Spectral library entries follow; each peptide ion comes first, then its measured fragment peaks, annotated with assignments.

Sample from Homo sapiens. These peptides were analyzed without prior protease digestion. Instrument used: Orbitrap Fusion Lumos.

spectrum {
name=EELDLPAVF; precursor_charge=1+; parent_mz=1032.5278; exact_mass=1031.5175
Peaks
120.080 | 112 imm F
129.102 | 163
136.076 | 71
141.102 | 236
166.086 | 99 y1
167.081 | 57
169.097 | 999
171.113 | 66
183.112 | 68
183.149 | 67
201.123 | 228
211.144 | 129
215.139 | 59
225.123 | 77
229.118 | 423
231.097 | 109 a2
240.171 | 70
241.082 | 109
243.133 | 94
244.092 | 137
247.129 | 52
259.092 | 348 b2
265.154 | 414 y2
268.165 | 742 internal PAV
280.165 | 104
296.195 | 56
312.155 | 81
326.169 | 149 internal DLP
327.155 | 87
330.164 | 59
340.150 | 128 internal ELD-H2O
342.201 | 51 internal LDL
353.255 | 63
354.165 | 259
358.159 | 172 internal ELD
372.176 | 102 b3
397.207 | 169 internal DLPA
423.186 | 247
427.180 | 53
433.243 | 369 y4
440.241 | 55
441.199 | 94
469.192 | 302 b4-H2O
487.202 | 290 b4
513.219 | 61
526.252 | 106
534.311 | 52
541.250 | 106
555.265 | 66
572.293 | 91
632.761 | 50
655.292 | 79
657.313 | 67
754.361 | 120
755.534 | 51
841.938 | 50
879.152 | 56
880.426 | 51
881.907 | 50
926.780 | 50
932.578 | 61
986.363 | 57
1009.001 | 53
1024.875 | 54
}
Reliability: firm

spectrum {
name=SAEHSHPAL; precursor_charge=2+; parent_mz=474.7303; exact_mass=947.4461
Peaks
102.055 | 31 imm E
110.071 | 128 imm H
115.086 | 248
122.081 | 35
129.102 | 140
131.081 | 204 a2
132.102 | 111 y1
136.075 | 87
141.102 | 165 internal PA-CO
143.081 | 132
159.076 | 222 b2
169.097 | 390 internal PA
187.071 | 36
203.139 | 114 y2
248.685 | 27
251.629 | 27
267.107 | 56 internal EH
288.057 | 25
300.191 | 724 y3
307.145 | 43
311.140 | 28
314.136 | 32
319.040 | 29
325.137 | 148 b6++
330.146 | 33
331.173 | 213 y6++
338.144 | 26 internal AEH
344.144 | 36 internal HSH-H2O
354.189 | 27
362.157 | 57 internal HSH
364.658 | 29 b7-H2O++
395.687 | 43
398.204 | 49
400.175 | 33 b8-H2O++
419.238 | 37 y4-H2O
425.177 | 145 b4
431.213 | 55 y8++
437.248 | 55 y4
457.265 | 73
465.720 | 52 precursor-H2O++
469.239 | 44
484.213 | 30 a5
491.199 | 42 internal EHSH
494.198 | 146 b5-H2O
512.208 | 299 b5
524.281 | 51 y5
533.246 | 32
546.144 | 112
603.264 | 137
621.273 | 422 a6
631.256 | 468 b6-H2O
636.272 | 51
649.267 | 999 b6
661.340 | 156 y6
675.185 | 120
702.332 | 60
714.241 | 37
730.325 | 55
746.318 | 485 b7
789.362 | 648 a8
790.381 | 65 y7
806.278 | 363
817.361 | 484 b8
948.452 | 638 precursor
}
Reliability: firm